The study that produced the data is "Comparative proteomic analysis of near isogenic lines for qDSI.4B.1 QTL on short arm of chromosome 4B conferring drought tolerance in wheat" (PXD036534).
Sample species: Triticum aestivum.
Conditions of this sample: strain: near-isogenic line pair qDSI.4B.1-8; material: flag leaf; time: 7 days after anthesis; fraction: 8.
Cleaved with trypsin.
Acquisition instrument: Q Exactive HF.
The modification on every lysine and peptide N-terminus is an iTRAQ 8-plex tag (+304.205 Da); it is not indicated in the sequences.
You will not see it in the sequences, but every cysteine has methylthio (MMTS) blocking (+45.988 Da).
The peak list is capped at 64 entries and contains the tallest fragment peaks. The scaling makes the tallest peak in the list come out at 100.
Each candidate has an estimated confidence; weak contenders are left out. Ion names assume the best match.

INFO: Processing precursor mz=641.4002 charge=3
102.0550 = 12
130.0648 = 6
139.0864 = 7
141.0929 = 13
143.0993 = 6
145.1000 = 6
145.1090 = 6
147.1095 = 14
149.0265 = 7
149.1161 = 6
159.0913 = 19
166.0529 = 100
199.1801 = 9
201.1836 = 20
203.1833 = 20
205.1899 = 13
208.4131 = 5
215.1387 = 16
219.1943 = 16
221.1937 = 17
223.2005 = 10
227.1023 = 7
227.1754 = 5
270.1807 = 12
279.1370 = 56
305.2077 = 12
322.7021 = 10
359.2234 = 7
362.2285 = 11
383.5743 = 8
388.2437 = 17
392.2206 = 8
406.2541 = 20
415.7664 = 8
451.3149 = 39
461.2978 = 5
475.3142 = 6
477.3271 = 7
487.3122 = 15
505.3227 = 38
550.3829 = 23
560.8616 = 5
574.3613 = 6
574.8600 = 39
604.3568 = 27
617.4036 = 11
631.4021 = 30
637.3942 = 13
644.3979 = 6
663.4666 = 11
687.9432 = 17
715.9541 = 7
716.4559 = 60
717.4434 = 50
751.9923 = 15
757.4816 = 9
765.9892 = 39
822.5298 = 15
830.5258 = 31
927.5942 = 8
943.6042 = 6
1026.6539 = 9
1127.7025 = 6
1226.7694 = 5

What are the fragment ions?
166.0529 -> y(1) +M(ox) | 279.1370 -> y(2) +L | 392.2206 -> y(3) +L | 406.2541 -> b(1) +T | 505.3227 -> b(2) +V | 574.8600 -> b(5)^2 +PNK | 631.4021 -> b(6)^2 +L | 687.9432 -> b(7)^2 +L | 716.4559 -> b(8)^2 +G | 765.9892 -> b(9)^2 +V | 822.5298 -> b(10)^2 +L | 102.0550 -> y(1)-64 | 215.1387 -> y(2)-64 | 487.3122 -> b(2)-18 | 757.4816 -> b(9)-17^2 | 477.3271 -> a(2) | 199.1801 -> LL-28 internal | 227.1754 -> LL internal | 270.1807 -> LGV internal | 644.3979 -> PNK internal | 305.2077 -> cleaved tag

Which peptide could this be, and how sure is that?
TVPNKLLGVLLM(ox) [confident]

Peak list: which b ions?
b1, b2, b5, b6, b7, b8, b9 and b10.

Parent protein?
Cytochrome b6-f complex subunit 4 (petD, P12119), residues 90 to 101 (not unique: other genes encoding it, 7).

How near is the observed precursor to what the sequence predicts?
The expected m/z is 641.4038, making the error -5.6 ppm.

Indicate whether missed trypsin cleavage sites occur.
Missed after K5; count 1.